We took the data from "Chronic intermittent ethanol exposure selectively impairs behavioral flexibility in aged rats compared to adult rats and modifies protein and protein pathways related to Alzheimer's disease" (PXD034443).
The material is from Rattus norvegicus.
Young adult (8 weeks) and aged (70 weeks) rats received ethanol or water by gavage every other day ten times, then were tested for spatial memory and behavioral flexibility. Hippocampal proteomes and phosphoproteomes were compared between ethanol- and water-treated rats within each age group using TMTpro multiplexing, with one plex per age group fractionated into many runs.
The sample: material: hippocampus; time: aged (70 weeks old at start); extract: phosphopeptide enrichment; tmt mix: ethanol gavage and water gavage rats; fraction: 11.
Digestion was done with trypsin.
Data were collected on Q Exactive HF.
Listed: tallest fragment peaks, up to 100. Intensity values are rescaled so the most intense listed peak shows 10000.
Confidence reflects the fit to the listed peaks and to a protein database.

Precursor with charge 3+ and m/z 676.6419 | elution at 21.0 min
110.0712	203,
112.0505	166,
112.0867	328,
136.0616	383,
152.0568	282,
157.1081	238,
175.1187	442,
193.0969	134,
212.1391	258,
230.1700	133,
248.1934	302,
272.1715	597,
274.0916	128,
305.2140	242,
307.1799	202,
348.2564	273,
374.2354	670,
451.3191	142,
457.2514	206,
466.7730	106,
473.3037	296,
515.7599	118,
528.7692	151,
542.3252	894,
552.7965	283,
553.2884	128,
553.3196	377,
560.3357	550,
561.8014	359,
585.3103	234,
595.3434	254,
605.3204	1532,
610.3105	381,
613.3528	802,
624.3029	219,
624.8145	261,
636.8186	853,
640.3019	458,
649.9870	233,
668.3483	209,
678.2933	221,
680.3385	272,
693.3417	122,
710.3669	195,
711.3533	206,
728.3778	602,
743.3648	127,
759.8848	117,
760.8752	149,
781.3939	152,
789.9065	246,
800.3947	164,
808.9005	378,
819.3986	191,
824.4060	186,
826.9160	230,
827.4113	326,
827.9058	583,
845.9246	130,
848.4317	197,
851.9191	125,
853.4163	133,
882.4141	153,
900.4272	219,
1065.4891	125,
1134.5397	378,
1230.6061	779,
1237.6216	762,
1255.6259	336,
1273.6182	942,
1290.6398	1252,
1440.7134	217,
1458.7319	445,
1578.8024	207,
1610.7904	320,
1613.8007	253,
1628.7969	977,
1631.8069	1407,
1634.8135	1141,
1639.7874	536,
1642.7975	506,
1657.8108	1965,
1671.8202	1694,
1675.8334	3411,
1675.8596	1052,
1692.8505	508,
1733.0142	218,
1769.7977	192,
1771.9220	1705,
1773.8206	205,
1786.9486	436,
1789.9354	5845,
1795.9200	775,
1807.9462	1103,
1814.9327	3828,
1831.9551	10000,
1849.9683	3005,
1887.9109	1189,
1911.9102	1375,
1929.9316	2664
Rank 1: [+304.2071]-S[+79.9663]VS[+79.9663]PHRGDDQGRPR (prob. 90%)
Modifications: a TMTpro tag on the N-terminus, phosphorylation on S1 and phosphorylation on S3; Monoisotopic mass: 2026.9060 Da; Mass error: -1.1 ppm; Cleavages seen: 7 of 13; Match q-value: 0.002; Protein: Regulating synaptic membrane exocytosis protein 1 (Rims1, Q9JIR4); Neutral mass: 2026.904 Da; Residues the ladder does not order: S1-S3, P4-H5, G7-D8, Q10-R12
Annotated peaks: 175.12 (y1), 272.17 (y2), 613.35 (y5), 307.18 (y5^2), 728.38 (y6), 900.43 (y8), 528.77 (y9^2), 1290.64 (y11), 157.11 (y1-18), 710.37 (y6-18), 711.35 (y6-17), 882.41 (y8-18), 1273.62 (y11-17), 636.82 (y11-18^2), 680.34 (y12-98^2), 1458.73 (y13-98), 473.30 (b2-98), 640.30 (b3-98), 515.76 (b6-98^2), 110.07 (imm. H), 112.09 (imm. R-17), 305.21 (intact tag)